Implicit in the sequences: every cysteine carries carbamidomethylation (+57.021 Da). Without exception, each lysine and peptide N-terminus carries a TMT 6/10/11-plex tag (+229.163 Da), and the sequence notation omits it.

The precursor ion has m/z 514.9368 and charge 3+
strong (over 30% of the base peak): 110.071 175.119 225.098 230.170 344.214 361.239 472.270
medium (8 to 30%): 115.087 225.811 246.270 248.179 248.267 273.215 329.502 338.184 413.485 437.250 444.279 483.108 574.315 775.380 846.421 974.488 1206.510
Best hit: NQPQANSHVYR
Posterior probability: 99%
Alternatives: -
Chemical formula: C63[13C]4H104N21[15N]O20
Calculated monoisotopic mass: 1541.7902 Da
Matched intensity: 75%
Cleavages seen: 9 of 10
Protein match: Retinoblastoma-like protein 1 (RBL1, P28749)
Residues: 870-880
Stretches of unproven order: N6-S7
Labelled peaks: 472.270 b2; 110.071 imm H; 344.214 b1; 225.098 internal-SH; 175.119 y1; 230.170 intact tag; 846.421 y7; 338.184 y2; 437.250 y3; 974.488 y8; 574.315 y4; 444.279 a2; 775.380 y6

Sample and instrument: Sampled organism(s): Homo sapiens. Sample conditions: material: lysate mix of HEK293, K-562, HepG2 cells and placenta; method: kinobeads pull-down, TMT labelled. Enzyme: trypsin.